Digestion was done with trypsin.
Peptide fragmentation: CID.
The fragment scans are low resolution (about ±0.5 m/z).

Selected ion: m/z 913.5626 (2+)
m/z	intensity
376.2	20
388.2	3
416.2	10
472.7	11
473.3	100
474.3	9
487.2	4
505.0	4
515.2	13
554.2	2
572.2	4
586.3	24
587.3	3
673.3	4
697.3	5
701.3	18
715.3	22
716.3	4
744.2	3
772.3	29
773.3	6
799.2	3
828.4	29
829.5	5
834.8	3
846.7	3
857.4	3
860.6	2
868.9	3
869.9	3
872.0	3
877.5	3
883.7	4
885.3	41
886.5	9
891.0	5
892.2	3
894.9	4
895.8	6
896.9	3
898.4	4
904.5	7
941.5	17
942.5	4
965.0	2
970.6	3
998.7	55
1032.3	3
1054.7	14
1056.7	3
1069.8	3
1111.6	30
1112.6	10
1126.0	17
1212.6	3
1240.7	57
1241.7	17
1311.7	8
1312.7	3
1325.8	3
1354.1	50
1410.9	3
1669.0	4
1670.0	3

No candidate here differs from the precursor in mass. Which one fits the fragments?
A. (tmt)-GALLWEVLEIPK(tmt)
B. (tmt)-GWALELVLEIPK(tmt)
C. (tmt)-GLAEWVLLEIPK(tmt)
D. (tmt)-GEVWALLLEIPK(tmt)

D
The b and y ions that match come to 10 for A, 9 for B, 11 for C and 19 for D.

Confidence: very strong
Ions assigned: 376.2: y1, 388.2: a2, 416.2: b2, 473.3: y2, 474.3: y2 isotope, 487.2: a3, 515.2: b3, 586.3: y3, 587.3: y3 isotope, 673.3: a4, 701.3: b4, 715.3: y4, 716.3: y4 isotope, 772.3: b5, 773.3: b5 isotope, 828.4: y5, 829.5: y5 isotope, 857.4: a6, 885.3: b6, 886.5: b6 isotope, 904.5: prec-H2O++, 941.5: y6, 942.5: y6 isotope, 998.7: b7, 1054.7: y7, 1111.6: b8, 1112.6: b8 isotope, 1212.6: a9, 1240.7: b9, 1241.7: b9 isotope, 1311.7: y9, 1312.7: y9 isotope, 1325.8: a10, 1410.9: y10